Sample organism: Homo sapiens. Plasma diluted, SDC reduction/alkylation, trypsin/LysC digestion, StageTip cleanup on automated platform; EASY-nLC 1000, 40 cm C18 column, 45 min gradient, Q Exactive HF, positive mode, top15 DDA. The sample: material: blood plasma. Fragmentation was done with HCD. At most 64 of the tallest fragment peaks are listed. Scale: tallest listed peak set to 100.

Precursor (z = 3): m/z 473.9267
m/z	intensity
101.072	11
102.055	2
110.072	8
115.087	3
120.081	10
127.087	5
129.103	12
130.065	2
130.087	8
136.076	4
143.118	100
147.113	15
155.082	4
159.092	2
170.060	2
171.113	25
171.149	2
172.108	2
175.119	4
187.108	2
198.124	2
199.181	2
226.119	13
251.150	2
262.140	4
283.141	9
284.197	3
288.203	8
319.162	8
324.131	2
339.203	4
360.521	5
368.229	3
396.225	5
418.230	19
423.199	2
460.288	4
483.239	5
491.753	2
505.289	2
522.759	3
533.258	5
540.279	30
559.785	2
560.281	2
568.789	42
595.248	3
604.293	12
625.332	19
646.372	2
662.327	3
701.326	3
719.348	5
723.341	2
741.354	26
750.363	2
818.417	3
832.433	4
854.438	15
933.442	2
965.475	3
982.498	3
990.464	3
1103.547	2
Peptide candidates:
#1 GILGPQLHADVGDK - 99%
PTMs: none
Matched intensity: 82%
Backbone bonds with an ion: 12 of 13
Precursor neutral mass: 1418.758 Da
Residues the ladder does not order: G1-I2
Interpreted peaks: 143.118 -> a2; 568.789 -> y11++; 540.279 -> y10++; 741.354 -> y7; 171.113 -> b2; 418.230 -> y4; 625.332 -> y12++; 854.438 -> y8; 147.113 -> y1; 226.119 -> int PQ; 129.103 -> y1-H2O; 604.293 -> y6; 101.072 -> imm. Q; 283.141 -> int GPQ; 130.087 -> y1-NH3; 110.072 -> imm. H; 319.162 -> y3; 127.087 -> int GP-CO; 483.239 -> y9-NH3++; 533.258 -> y5; 396.225 -> int LGPQ; 155.082 -> int GP; 262.140 -> y2; 339.203 -> int PQL; 982.498 -> y9; 662.327 -> int PQLHAD; 284.197 -> b3; 965.475 -> y9-NH3; 198.124 -> int PQ-CO; 560.281 -> y11-NH3++; 423.199 -> int HADV; 559.785 -> y11-H2O++; 324.131 -> int HAD; 251.150 -> int LH; 723.341 -> y7-H2O; 491.753 -> y9++